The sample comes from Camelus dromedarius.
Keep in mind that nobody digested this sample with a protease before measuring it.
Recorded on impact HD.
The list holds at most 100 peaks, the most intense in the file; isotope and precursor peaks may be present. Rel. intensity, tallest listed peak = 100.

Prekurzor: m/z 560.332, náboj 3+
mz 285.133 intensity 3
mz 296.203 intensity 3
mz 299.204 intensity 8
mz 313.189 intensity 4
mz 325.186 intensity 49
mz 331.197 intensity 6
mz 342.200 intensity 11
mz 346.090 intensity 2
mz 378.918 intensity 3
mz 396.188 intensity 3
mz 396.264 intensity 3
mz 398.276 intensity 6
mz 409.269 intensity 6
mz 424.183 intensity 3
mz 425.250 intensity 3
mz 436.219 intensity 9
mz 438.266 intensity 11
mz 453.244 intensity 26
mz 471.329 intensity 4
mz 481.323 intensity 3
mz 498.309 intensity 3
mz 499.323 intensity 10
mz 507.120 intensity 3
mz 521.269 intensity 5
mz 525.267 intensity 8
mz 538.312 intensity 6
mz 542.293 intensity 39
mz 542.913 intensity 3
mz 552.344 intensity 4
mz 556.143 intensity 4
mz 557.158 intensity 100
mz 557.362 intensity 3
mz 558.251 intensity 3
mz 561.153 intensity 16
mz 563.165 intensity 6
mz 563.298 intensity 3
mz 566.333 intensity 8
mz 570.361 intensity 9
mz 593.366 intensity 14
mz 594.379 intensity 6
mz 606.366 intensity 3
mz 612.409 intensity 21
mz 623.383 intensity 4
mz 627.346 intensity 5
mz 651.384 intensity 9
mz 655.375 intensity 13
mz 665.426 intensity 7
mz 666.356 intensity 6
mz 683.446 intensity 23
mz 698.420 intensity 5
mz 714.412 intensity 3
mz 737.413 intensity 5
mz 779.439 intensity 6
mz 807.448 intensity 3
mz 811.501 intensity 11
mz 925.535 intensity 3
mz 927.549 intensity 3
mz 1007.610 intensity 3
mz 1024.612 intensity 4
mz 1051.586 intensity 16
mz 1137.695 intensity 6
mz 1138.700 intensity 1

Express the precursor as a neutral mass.
Mass (neutral) 1677.974 Da, computed as (m/z − 1.00728) × 3.

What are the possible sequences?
{"LGKVTIAQGGVLPNIQA": "almost certain"}

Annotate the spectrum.
331.197 = y3 | 542.293 = y5 | 655.375 = y6 | 299.204 = b3 | 398.276 = b4 | 499.323 = b5 | 612.409 = b6 | 683.446 = b7 | 811.501 = b8 | 925.535 = b10 | 1024.612 = b11 | 1137.695 = b12 | 313.189 = y3-H2O | 525.267 = y5-NH3 | 737.413 = y7-NH3 | 665.426 = b7-H2O | 471.329 = a5 | 325.186 = internal LPN | 453.244 = internal PNIQ | 1138.700 = b12 isotope

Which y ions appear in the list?
y3, y5 and y6.

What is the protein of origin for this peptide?
Histone H4 (Cadr_000022263, A0A5N4CQI7), residues 98 to 114; number of other genes with the same peptide: 6.